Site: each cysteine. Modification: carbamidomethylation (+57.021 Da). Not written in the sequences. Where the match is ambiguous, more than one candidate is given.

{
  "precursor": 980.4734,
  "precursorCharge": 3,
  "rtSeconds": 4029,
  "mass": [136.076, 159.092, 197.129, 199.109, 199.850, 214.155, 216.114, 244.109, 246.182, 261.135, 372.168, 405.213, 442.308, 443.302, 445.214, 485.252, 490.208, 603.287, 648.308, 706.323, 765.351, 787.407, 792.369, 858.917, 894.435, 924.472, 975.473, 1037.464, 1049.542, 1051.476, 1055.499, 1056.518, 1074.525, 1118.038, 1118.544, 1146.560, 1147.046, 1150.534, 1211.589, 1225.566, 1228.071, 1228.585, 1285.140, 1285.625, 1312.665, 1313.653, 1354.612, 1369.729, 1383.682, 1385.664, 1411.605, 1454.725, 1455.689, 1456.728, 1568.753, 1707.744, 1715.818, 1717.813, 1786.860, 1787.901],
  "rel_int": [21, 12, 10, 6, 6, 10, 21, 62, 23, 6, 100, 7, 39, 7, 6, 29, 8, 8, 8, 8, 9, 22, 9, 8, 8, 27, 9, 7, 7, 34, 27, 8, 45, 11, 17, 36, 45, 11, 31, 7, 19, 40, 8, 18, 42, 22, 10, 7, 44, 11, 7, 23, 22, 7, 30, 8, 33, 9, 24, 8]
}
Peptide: GWQLYGSPTYAFNAATGVMHCGQPVVK
Probability: 99%
Competing matches: nothing close
Monoisotopic mass: 2938.3895 Da
Error: +3.0 ppm
Cleavages seen: 19 of 26
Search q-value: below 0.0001
From protein: DUF1737 domain-containing protein (BruAb2_0352, Q579A1)
Residues: 26-52
Measured neutral mass: 2938.398 Da
Order not fixed by the main ion series: G1-W2, P8-T9, G17-V18, C21-Q23, P24-V25, V26-K27
Explained peaks: 372.17 b3, 244.11 b2, 1074.53 y20²⁺, 1383.68 y13, 1312.67 y12, 442.31 y4, 1146.56 y22²⁺, 1715.82 y16, 1211.59 y11, 1568.75 y15, 485.25 b4, 924.47 y8, 1055.50 y9, 1786.86 y17, 246.18 y2, 1454.73 y14, 787.41 y7, 216.11 a2, 136.08 imm. Y, 1228.07 y23²⁺, 1118.54 y21²⁺ isotope, 159.09 imm. W, 1118.04 y21²⁺, 1354.61 b12-NH3, 197.13 internal PV, 792.37 b7, 975.47 y18²⁺, 648.31 b5, 405.21 internal QLY, 199.11 internal PT

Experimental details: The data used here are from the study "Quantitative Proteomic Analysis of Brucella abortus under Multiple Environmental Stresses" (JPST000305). In terms of species, the sample is from Brucella abortus. The proteins had been digested by trypsin. Spectra from Q Exactive.